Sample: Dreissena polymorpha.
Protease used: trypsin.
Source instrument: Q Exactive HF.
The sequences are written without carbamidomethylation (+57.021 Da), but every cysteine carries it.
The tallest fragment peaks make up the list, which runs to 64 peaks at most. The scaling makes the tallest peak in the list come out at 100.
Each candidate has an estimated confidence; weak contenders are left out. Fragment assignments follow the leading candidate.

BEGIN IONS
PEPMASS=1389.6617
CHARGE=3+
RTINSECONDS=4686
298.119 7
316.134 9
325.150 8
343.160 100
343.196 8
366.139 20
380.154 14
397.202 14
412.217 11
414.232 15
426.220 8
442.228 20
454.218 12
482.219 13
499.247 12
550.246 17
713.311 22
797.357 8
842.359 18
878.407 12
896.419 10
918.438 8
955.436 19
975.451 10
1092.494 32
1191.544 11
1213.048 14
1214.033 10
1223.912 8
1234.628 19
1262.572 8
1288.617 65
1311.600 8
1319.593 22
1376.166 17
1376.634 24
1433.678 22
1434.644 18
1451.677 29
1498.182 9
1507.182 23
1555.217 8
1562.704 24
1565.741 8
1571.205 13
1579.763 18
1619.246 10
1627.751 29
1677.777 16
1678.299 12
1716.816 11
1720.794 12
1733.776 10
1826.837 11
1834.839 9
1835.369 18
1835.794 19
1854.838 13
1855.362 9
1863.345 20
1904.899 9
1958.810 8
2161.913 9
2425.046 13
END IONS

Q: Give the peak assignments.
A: y6 550.246, y7 +Y 713.311, y8 +E 842.359, y9 +L 955.436, y10 +H 1092.494, y11 +V 1191.544, y12 +P 1288.617, y13 +Y 1451.677, y14 +K 1579.763, y15 +H 1716.816, y17 +ST 1904.899, y22 2425.046, y22^2+ 1213.048, y23^2+ +V 1262.572, y24^2+ +N 1319.593, y26^2+ +DI 1433.678, y27^2+ +F 1507.182, y28^2+ +Q 1571.205, y29^2+ +L 1627.751, y31^2+ +SV 1720.794, y33^2+ +PM 1834.839, y34^2+ +G 1863.345, b3 +DLN 343.160, b4 +V 442.228, b5 +G 499.247, y13-NH3 1434.644, y27-H2O^2+ 1498.182, y28-NH3^2+ 1562.704, y29-NH3^2+ 1619.246, y34-NH3^2+ 1854.838, b3-H2O 325.150, b5-NH3 482.219, b8-NH3 797.357, b9-NH3 896.419, a4 414.232, int(PMS-H2O) 298.119, int(PMS) 316.134

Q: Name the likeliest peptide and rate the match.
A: DLNVGPMSVLQFDINVGCSSESTHKYPVHLEYSSDGGK, probability 90%

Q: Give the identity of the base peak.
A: At m/z 343.160 the ion is b3, which denotes the first 3 residues (DLN), charge 1+.